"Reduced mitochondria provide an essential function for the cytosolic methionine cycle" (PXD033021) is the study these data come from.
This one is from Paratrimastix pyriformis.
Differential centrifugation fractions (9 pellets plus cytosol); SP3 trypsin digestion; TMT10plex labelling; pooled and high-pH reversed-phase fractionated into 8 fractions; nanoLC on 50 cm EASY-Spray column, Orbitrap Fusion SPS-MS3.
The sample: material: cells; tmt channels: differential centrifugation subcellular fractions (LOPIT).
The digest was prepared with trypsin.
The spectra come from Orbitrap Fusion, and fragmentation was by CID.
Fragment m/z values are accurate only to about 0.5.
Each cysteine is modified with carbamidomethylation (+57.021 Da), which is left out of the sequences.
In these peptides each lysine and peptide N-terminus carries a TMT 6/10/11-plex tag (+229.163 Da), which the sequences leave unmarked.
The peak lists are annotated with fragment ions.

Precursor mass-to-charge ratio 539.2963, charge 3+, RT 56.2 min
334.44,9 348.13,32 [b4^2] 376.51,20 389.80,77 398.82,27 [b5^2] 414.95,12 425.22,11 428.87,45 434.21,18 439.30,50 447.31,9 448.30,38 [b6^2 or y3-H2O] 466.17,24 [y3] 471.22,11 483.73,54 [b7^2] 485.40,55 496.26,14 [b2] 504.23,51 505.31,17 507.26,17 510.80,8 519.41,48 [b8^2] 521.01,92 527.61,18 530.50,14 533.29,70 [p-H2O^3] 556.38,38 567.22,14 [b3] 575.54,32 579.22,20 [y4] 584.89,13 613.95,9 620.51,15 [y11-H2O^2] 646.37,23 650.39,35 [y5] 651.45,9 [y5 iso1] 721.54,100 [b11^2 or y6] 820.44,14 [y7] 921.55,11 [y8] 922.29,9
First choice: EHAQTVAALYQR
Assignment confidence: 0.99
Modified residues: only the fixed ones | Formula: C68[13C]4H115N20[15N]O21 | Intensity explained: 44% | Backbone bonds with an ion: 7 of 11 | Protein: SET domain-containing protein (PAPYR_1816, A0ABQ8UWG2) | Taxon: Paratrimastix pyriformis | Order not fixed by the main ion series: E1-H2, V6-A7, Y10-R12